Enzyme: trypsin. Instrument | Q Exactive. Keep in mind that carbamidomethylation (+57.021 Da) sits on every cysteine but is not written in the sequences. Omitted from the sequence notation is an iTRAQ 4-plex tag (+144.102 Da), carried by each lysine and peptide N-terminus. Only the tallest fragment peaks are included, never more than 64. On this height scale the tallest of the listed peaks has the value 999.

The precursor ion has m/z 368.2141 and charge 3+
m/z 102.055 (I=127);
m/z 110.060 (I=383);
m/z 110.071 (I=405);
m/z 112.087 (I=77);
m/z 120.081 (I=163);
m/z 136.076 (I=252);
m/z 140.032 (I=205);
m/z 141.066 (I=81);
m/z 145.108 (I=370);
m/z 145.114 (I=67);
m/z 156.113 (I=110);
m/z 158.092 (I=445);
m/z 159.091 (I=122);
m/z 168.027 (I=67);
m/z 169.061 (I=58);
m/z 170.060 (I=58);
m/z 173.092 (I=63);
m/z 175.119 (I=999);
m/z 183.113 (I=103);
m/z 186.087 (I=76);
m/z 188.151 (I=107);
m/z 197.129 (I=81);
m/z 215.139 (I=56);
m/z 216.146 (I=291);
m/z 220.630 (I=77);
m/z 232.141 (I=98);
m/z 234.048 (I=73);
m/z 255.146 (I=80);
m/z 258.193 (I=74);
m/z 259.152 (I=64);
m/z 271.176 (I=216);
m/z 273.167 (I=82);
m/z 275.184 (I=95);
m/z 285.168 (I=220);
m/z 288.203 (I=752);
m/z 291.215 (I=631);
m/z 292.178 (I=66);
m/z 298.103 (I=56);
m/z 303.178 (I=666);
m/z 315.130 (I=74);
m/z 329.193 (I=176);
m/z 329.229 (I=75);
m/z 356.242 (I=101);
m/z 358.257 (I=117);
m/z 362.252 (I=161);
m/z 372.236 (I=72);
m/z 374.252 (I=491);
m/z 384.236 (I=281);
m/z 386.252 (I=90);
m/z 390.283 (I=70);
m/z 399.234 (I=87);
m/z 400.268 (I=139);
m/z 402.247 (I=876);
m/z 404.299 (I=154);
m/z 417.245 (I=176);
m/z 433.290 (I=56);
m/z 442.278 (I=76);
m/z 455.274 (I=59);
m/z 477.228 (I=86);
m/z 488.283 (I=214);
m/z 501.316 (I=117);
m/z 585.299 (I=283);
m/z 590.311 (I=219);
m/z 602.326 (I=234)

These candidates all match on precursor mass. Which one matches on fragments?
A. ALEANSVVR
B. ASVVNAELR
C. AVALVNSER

B.

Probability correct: 99%
Matched peaks:
y1: 175.119
b3: 402.247
y2: 288.203
b2: 303.178
a3: 374.252
y1-NH3: 158.092
whole tag: 145.108
b1: 216.146
y5-NH3: 585.299
b3-H2O: 384.236
y5: 602.326
b2-H2O: 285.168
y2-NH3: 271.176
y4: 488.283
y3: 417.245
imm(E): 102.055
b4: 501.316
a1: 188.151
a2: 275.184
y3-H2O: 399.234
imm(R-NH3): 112.087
internal NA: 186.087
internal NAE: 315.130